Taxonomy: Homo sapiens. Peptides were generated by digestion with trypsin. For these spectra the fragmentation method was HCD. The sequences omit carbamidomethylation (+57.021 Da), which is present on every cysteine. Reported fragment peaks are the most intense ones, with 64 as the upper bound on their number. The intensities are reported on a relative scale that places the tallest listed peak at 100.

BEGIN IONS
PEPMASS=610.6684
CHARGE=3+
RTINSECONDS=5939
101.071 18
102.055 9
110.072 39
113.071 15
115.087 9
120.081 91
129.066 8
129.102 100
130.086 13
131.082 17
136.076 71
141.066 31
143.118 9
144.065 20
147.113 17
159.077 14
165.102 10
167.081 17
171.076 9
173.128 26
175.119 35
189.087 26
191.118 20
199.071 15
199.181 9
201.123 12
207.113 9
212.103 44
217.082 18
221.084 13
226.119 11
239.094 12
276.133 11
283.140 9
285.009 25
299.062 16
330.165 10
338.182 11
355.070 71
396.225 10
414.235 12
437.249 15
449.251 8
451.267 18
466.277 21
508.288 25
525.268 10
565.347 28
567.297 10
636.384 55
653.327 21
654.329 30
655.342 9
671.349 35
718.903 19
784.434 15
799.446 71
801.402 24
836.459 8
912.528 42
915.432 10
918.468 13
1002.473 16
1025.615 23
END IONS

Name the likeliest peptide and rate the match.
GTAFQGDKLLYAVYRK
Certainty: 99%
Other possibilities: n/a

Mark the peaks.
- 101.071: Q immonium
- 120.081: F immonium
- 129.102: y1-18
- 130.086: y1-17
- 131.082: a2
- 136.076: Y immonium
- 141.066: b2-18
- 147.113: y1
- 159.077: b2
- 212.103: b3-18
- 414.235: internal GDKL
- 449.251: y3-17
- 466.277: y3
- 565.347: y4
- 636.384: y5
- 718.903: y12-17^2+
- 799.446: y6
- 836.459: y14^2+
- 912.528: y7
- 918.468: b9
- 1025.615: y8

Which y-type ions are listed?
y1, y3, y4, y5, y6, y7, y8 and y14.

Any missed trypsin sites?
Number missed: 2, directly after K8 and R15.

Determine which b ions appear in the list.
b2 and b9.